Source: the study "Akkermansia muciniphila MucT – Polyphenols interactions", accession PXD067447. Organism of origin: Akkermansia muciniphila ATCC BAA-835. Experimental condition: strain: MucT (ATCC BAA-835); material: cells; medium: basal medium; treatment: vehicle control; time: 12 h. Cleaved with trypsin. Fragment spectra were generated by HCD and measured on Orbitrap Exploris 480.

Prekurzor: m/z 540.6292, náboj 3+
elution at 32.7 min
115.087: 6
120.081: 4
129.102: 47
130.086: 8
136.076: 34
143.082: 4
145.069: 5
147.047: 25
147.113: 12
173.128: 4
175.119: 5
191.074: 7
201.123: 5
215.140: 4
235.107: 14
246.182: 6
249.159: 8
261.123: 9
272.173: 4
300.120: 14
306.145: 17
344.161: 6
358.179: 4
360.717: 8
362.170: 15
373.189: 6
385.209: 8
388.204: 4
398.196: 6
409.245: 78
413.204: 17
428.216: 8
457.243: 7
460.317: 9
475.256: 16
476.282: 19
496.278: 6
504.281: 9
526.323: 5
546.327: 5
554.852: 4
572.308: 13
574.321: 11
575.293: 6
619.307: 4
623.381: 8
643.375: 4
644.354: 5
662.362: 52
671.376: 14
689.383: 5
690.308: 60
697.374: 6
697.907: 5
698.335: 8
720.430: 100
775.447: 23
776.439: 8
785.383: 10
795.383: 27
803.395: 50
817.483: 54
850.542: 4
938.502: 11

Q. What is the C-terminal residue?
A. Residue: lysine (K).

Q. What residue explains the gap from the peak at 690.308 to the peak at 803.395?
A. Difference 113.087, in line with leucine or isoleucine (L/I) (residue mass 113.084).

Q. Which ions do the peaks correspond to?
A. 147.113 = y1 +K; 246.182 = y2 +V; 460.317 = y4 +TL; 623.381 = y5 +Y; 720.430 = y6 +P; 360.717 = y6++; 817.483 = y7 +P; 409.245 = y7++; 690.308 = b6; 803.395 = b7 +L; 129.102 = y1-H2O; 130.086 = y1-NH3; 373.189 = b3-H2O; 785.383 = b7-H2O; 235.107 = a2; 215.140 = int. TL; 261.123 = int. PY; 300.120 = int. PSD; 344.161 = int. PYT-H2O; 358.179 = int. PPY; 362.170 = int. PYT; 413.204 = int. PSDL; 428.216 = int. KPSD; 475.256 = int. PYTL; 572.308 = int. PPYTL; 574.321 = int. PYTLV; 671.376 = int. PPYTLV; 120.081 = immonium F; 136.076 = immonium Y

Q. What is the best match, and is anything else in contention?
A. DFKPSDLPPYTLVK, 0.99

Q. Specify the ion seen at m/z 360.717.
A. m/z 360.717 is identified as y6++, representing the last 6 residues (PYTLVK), charge 2+.

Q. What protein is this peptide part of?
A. Tetratricopeptide TPR_2 repeat protein (Amuc_0544, B2UP12), residues 805 to 818.

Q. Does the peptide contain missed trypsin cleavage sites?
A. No, none.

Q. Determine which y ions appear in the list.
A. y1, y2, y4, y5, y6 and y7.